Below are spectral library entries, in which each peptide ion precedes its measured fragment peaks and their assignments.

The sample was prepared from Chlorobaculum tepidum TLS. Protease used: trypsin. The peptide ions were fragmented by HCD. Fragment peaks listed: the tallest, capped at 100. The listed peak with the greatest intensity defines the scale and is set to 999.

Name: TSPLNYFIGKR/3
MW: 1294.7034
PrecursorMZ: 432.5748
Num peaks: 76
180.67 58
183.15 402
185.16 93
186.12 78
187.14 252
187.64 57
189.09 228 b2+
195.64 53
197.13 73
199.18 125
208.95 746
210.95 999
211.14 161
212.95 136
215.11 208
216.16 62
221.09 73
227.18 65
228.13 113
232.14 90
233.16 73
235.14 95
250.12 64
257.16 62
257.28 66
285.16 135
286.15 124
303.18 303
303.22 78 y2+
320.92 220
322.91 137
325.19 257
329.19 71
334.18 178
341.32 68
343.21 67 y3-NH3+
357.19 100
360.03 93
360.24 346 y3+
361.03 206
362.03 485
363.02 117
372.33 71
390.20 87
392.23 79 y6++
397.18 133
400.23 130
414.21 483
414.24 114
415.04 145
415.19 119
428.23 614
444.29 123
458.86 67
460.25 135
473.32 350 y4+
488.25 111
516.62 73
544.35 104
554.32 146 y9++
572.35 143
610.37 73
620.39 246 y5+
637.33 128
638.36 215
649.39 100
657.43 231
671.11 75
690.51 97
737.24 69
783.45 170 y6+
794.65 64
897.49 414 y7+
936.96 78
1002.75 118
1010.57 164 y8+
Chance of being right: 0.99

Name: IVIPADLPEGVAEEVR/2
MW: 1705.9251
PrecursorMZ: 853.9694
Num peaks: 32
185.16 251 a2+
194.80 44
196.22 47
213.15 50
213.16 452 b2+
218.48 46
274.19 73 y2+
280.99 53
284.12 523 PAD internal
325.42 45
360.81 50
369.21 168
397.21 163 IPAD internal
403.23 59 y3+
453.28 47
474.34 48
581.41 59
642.73 52
741.41 66
759.40 142 y7+
790.38 443
875.90 69
985.49 999 y9+
1002.32 84
1002.44 82
1098.58 235 y10+
1213.60 67 y11+
1214.61 71 y11+ 13C
1284.64 72 y12+
1285.62 67
1381.70 477 y13+
1382.70 481 y13+ 13C
Chance of being right: 0.99

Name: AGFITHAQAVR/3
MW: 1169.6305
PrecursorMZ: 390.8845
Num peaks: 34
195.09 93
205.10 110 GF internal
209.10 109 HA internal
211.12 65 TH-CO internal
221.10 54 TH-H2O internal
233.16 183
239.11 301 TH internal
254.06 53
260.51 48
271.14 72 AQA internal
284.18 55
294.18 113
335.15 74
341.19 519 y6++
345.22 72 y3+
401.29 92
438.21 70 THAQ internal
448.26 69 y8++
456.26 80 y4-NH3+
473.28 211 y4+
485.30 67
521.79 62 y9++
544.32 999 y5+
564.35 84
569.37 76
645.37 139
670.87 88
670.93 70
681.38 404 y6+
755.20 81
782.43 585 y7+
882.39 62
886.99 58
973.89 59
Chance of being right: 0.99